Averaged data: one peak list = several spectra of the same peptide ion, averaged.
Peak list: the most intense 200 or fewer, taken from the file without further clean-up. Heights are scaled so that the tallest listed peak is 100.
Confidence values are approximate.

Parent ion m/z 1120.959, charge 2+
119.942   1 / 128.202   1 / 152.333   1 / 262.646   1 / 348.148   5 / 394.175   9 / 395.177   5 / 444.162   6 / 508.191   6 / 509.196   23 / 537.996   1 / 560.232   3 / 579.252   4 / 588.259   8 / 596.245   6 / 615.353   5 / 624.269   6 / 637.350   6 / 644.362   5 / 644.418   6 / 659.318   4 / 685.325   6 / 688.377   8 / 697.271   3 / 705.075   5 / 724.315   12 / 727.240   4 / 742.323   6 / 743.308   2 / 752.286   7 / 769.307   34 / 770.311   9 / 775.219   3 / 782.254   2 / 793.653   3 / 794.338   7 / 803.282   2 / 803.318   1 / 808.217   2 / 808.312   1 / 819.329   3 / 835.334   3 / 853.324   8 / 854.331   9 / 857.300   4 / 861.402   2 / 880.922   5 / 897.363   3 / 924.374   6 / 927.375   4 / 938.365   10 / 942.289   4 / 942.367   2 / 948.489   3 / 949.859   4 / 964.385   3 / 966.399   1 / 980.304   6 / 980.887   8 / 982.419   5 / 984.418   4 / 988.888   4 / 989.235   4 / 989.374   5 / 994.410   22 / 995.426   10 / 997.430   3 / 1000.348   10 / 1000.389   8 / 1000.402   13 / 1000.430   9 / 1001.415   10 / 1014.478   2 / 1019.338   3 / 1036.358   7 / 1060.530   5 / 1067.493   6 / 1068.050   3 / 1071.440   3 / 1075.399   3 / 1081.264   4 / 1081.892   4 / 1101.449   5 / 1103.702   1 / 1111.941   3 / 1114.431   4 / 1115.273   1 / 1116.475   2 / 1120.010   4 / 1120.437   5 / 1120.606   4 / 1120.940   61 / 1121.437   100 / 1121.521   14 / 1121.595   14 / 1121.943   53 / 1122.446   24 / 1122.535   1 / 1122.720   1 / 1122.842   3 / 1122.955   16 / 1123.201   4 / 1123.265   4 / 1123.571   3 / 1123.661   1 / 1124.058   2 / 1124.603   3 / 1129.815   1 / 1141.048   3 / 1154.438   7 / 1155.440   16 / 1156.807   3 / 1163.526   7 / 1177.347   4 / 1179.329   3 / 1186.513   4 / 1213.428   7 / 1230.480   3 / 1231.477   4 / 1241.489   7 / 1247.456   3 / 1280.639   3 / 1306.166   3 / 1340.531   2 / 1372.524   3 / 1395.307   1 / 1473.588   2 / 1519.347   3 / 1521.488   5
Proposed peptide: TYTTEQEFSC[Carbamidomethyl]PQPYDC[Carbamidomethyl]SK, probability 99%
Monoisotopic mass: 2239.9038 Da; Intensity explained: 50%; Bonds covered: 12 of 17
Interpreted peaks:
  348.148 b3-H2O
  394.175 y3
  395.177 y3 iso1
  509.196 y4
  596.245 b5
  724.315 b6
  752.286 y6-NH3
  769.307 y6
  770.311 y6 iso1
  835.334 b7-H2O
  853.324 b7
  897.363 y7
  938.365 y15²⁺
  982.419 b8-H2O
  988.888 y16²⁺
  989.374 y16²⁺ iso1
  994.410 y8
  995.426 y8 iso1
  1000.430 b8
  1111.941 precursor-H2O²⁺
  1120.940 precursor²⁺
  1121.437 precursor²⁺ iso1
  1121.943 precursor²⁺ iso2
  1122.446 precursor²⁺ iso3
  1154.438 y9
  1241.489 y10
  1247.456 b10

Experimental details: The sample was prepared from Zea mays. Precursors were fragmented using CID.